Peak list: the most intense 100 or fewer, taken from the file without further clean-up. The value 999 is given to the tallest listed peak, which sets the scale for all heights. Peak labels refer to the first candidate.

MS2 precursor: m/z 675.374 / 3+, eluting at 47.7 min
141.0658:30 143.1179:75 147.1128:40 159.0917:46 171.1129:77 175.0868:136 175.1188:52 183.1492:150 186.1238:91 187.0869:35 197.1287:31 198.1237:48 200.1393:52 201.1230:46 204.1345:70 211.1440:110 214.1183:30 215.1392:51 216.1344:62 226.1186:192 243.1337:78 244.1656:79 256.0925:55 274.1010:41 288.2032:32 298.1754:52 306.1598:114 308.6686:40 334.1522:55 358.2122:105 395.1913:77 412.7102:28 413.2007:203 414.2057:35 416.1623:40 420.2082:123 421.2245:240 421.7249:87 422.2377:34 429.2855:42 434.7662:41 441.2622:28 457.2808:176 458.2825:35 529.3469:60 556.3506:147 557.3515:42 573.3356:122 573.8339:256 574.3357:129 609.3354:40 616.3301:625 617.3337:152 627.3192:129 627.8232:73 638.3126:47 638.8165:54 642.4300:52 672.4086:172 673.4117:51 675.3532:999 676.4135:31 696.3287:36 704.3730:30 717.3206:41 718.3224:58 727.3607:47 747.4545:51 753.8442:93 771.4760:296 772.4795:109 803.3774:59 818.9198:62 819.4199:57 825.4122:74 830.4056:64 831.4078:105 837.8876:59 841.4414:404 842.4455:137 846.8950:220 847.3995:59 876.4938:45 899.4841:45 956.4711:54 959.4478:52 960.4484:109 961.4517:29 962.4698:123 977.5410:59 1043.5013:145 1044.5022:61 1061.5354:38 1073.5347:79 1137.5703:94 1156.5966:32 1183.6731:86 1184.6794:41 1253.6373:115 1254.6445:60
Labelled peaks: 147.1128: y1 +K | 204.1345: y2 +G | 420.2082: y4 +SE | 616.3301: y6 +PV | 308.6686: y6^2 | 841.4414: y8 +PQ | 421.2245: y8^2 | 956.4711: y9 +D | 1043.5013: y10 +S | 1253.6373: y12 +PL | 627.3192: y12^2 | 216.1344: b2 +SK | 573.3356: b5 +PIF | 672.4086: b6 +V | 771.4760: b7 +V | 434.7662: b8^2 +P | 1183.6731: b11 +LSD | 186.1238: y2-H2O | 727.3607: y7-NH3 | 412.7102: y8-NH3^2 | 198.1237: b2-H2O | 256.0925: internal SEG-H2O | 274.1010: internal SEG | 298.1754: internal PLS | 358.2122: internal PIF | 413.2007: internal PLSD | 422.2377: internal PQPV | 457.2808: internal PIFV | 556.3506: internal PIFVV | 638.3126: internal PLSDPQ | 414.2057: internal PLSD M+1 | 421.7249: y8^2 M+1 | 458.2825: internal PIFV M+1 | 557.3515: internal PIFVV M+1 | 617.3337: y6 M+1 | 627.8232: y12^2 M+1 | 673.4117: b6 M+1 | 772.4795: b7 M+1 | 842.4455: y8 M+1 | 1044.5022: y10 M+1 | 1184.6794: b11 M+1 | 1254.6445: y12 M+1
Ranked matches: {"SKPIFVVPLSDPQPVSEGK": "high"}
Modified residues: none
Calculated monoisotopic mass: 2023.0990 Da
Matched intensity: 48%
Backbone bonds with an ion: 12 of 18
Protein's organism: Psylliodes chrysocephalus
Observed mass: 2023.100 Da

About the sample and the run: The sample material stems from Psylliodes chrysocephalus. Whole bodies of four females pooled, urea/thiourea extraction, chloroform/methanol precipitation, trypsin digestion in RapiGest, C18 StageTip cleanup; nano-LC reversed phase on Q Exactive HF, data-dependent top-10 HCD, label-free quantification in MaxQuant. Proteolysis was carried out with trypsin. The spectra were recorded with HCD fragmentation.